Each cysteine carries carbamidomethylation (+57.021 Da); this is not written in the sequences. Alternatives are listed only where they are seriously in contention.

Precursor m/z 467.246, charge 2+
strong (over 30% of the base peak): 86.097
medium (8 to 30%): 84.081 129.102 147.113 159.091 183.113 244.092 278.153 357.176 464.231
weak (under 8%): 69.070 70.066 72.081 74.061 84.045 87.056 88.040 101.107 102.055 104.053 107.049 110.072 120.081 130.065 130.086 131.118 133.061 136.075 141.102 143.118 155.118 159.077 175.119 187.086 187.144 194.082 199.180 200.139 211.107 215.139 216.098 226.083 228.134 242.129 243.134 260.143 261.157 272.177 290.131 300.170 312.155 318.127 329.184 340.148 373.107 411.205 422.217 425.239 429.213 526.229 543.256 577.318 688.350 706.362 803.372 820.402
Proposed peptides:
1) LNELWMK (0.99)
Calculated mass: 932.4790 Da
Explained intensity: 80%
Backbone bonds with an ion: 6 of 6
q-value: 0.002
Protein match: HECT-type E3 ubiquitin transferase (PF3D7_0826100, Q8IB94)
Species: Plasmodium falciparum
Measured neutral mass: 932.477 Da
Annotation:
84.045  imm. E-H2O
84.081  imm. K-NH3
86.097  imm. L/I
87.056  imm. N
101.107  imm. K
102.055  imm. E
104.053  imm. M
129.102  y1-H2O
130.086  y1-NH3
147.113  y1
159.091  imm. W
200.139  a2
211.107  b2-NH3
215.139  int EL-CO
216.098  int NE-CO
226.083  int NE-H2O
228.134  b2
243.134  int EL
244.092  int NE
260.143  y2-H2O
272.177  int LW-CO
278.153  y2
290.131  int WM-CO
300.170  int LW
318.127  int WM
329.184  a3
340.148  b3-NH3
357.176  b3
411.205  int ELW-H2O
429.213  int ELW
464.231  y3
543.256  int NELW
577.318  y4
688.350  y5-H2O
706.362  y5
803.372  y6-NH3
820.402  y6

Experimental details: The sample material stems from Plasmodium falciparum 3D7. Interaction partners of the Plasmodium falciparum RING-box protein Rbx1 were identified by Myc-Trap immunoprecipitation from parasites episomally expressing myc-tagged PfRbx1. Wild type D10 parasites processed the same way served as the control, with three experiments each. Sample details: treatment: Myc-Trap immunoprecipitation; extract: anti-Myc immunoprecipitate eluate. Proteolysis was carried out with trypsin. The instrument was Q Exactive HF, and the fragmentation method was HCD.